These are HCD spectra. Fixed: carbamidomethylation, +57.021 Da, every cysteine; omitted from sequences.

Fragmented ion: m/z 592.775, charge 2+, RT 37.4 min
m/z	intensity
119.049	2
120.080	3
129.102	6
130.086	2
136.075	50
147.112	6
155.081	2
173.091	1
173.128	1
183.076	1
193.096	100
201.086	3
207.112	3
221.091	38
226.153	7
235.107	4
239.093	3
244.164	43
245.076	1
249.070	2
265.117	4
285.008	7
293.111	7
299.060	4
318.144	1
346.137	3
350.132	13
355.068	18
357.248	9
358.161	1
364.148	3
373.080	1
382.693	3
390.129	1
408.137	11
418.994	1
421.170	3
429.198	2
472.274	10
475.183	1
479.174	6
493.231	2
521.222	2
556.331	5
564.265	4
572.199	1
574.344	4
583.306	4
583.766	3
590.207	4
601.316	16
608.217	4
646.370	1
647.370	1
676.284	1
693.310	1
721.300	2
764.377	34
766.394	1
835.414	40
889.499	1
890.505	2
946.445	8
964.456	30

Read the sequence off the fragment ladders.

For precursor m/z 592.775 and charge 2+: neutral mass 1183.535 Da.

With water plus a proton (19.018) as the starting point, the y ladder from the C-terminus reads:
y1 147.112: +128.094 = K
y2 244.164: +97.052 = P
y3 357.248: +113.084 = L/I
y4 472.274: +115.026 = D
y5 601.316: +129.042 = E
y6 764.377: +163.061 = Y
y7 835.414: +71.037 = A
y8 964.456: +129.042 = E
Last y ion to MH+: 220.09 = maybe G + Y; order not shown

The b series goes from the N-terminus, and its starting value is a proton (1.007):
b2 221.091: +220.084 = maybe G + Y; order not shown
b3 350.132: +129.041 = E
b4 421.170: +71.038 = A

Reading, N- to C-terminus: [220.084 Da]EAYEDLPK (unresolved stretches are given as masses). Each L may be isoleucine.

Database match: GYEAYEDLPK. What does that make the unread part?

220.084 Da is GY, whose residues add up to 220.085.
The peptide's calculated mass is 1183.540 Da.

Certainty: 99%
Marked peaks: 193.10 is a2, 136.08 is imm(Y), 244.16 is y2, 835.41 is y7, 221.09 is b2, 764.38 is y6, 964.46 is y8, 601.32 is y5, 350.13 is b3, 408.14 is int. YED, 472.27 is y4, 357.25 is y3, 946.45 is y8-H2O, 293.11 is int. YE, 226.15 is y2-H2O, 479.17 is int. AYED, 129.10 is y1-H2O, 147.11 is y1, 235.11 is int. AY, 583.31 is y5-H2O, 265.12 is int. YE-CO, 564.27 is y9(2+), 346.14 is int. YEA-H2O, 583.77 is parent-H2O(2+), 207.11 is int. AY-CO, 382.69 is y6(2+), 364.15 is int. YEA, 201.09 is int. EA, 421.17 is b4, 130.09 is y1-NH3, 521.22 is int. YEDL, 245.08 is int. ED, 183.08 is int. EA-H2O, 173.09 is int. EA-CO, 358.16 is int. EDL, 390.13 is int. YED-H2O